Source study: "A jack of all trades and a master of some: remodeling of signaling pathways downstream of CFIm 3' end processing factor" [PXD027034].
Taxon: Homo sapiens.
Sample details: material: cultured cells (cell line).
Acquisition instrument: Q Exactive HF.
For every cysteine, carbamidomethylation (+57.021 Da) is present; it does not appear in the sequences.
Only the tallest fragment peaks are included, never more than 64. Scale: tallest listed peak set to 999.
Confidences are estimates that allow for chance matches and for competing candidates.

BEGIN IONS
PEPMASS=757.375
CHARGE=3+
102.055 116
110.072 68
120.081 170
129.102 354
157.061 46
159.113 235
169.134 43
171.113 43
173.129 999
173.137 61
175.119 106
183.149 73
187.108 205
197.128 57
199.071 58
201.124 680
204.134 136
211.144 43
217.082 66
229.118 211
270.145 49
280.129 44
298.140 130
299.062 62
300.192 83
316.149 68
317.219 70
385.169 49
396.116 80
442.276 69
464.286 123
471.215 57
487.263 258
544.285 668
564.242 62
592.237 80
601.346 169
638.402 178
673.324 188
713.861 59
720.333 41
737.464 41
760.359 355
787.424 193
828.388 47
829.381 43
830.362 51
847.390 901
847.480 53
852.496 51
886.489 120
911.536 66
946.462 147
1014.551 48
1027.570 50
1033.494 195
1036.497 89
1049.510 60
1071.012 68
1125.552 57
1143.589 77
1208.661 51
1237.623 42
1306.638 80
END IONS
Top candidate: VES(ph)PVKLFSGLSVSSEGPSQR, fairly confident, 95%; alternatively VESPVKLFS(ph)GLSVSSEGPSQR, doubtful, 5%
Positional isomers that this scan does not fully resolve.
Modified residues: phosphorylation on S3
Chemical formula: C95H157N26O36P
Calculated monoisotopic mass: 2269.0991 Da
Explained intensity: 59%
Organism: Homo sapiens
What each peak is (first sequence): y1 +R (175.119) | y4 +PSQ (487.263) | y5 +G (544.285) | y6 +E (673.324) | y7 +S (760.359) | y8 +S (847.390) | y9 +V (946.462) | y10 +S (1033.494) | b2 +VE (229.118) | b3 +S(ph) (396.116) | b5 +PV (592.237) | b6 +K (720.333) | b11 (1237.623) | y8-H2O (829.381) | y8-NH3 (830.362) | b3-H3PO4 (298.140) | b9-H2O (1049.510) | b12-H2O (1306.638) | a2 (201.124) | a5 (564.242) | internal SV-CO (159.113) | internal PV-CO (169.134) | internal GL (171.113) | internal SV (187.108) | internal PV (197.128) | internal SE-H2O (199.071) | internal SE (217.082) | internal LSV (300.192) | Imm-E (102.055) | Imm-F (120.081)